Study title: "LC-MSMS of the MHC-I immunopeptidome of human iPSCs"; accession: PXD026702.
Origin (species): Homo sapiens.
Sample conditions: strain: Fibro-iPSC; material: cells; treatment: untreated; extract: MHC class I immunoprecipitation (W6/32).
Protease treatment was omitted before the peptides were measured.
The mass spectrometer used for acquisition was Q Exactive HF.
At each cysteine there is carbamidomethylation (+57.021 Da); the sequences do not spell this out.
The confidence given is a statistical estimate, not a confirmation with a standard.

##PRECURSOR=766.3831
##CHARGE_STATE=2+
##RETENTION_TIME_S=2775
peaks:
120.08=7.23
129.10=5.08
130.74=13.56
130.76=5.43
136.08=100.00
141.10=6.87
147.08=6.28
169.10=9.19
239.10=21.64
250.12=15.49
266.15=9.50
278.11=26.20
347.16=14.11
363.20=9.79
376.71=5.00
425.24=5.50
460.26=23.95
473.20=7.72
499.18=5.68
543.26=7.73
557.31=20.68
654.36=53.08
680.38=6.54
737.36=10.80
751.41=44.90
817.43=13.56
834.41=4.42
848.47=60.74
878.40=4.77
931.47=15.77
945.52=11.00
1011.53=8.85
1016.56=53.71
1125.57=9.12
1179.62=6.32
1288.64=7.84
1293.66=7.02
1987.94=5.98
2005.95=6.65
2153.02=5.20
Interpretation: APPPPPPPPPAYNYG 95%
Modifications: none
Molecular formula: C75H102N16O19
Monoisotopic mass: 1530.7507 Da
Explained intensity: 75%
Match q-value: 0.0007
Protein's organism: Homo sapiens
Precursor neutral mass: 1530.752 Da
Peak identities:
y2 239.10
y8 878.40
b2 169.10
b3 266.15
b4 363.20
b5 460.26
b6 557.31
b7 654.36
b8 751.41
b9 848.47
b10 945.52
b11 1016.56
b12 1179.62
b13 1293.66
y4-NH3 499.18
a2 141.10
internal YN-CO 250.12
internal YN 278.11
internal PPAYN 543.26
immonium Y 136.08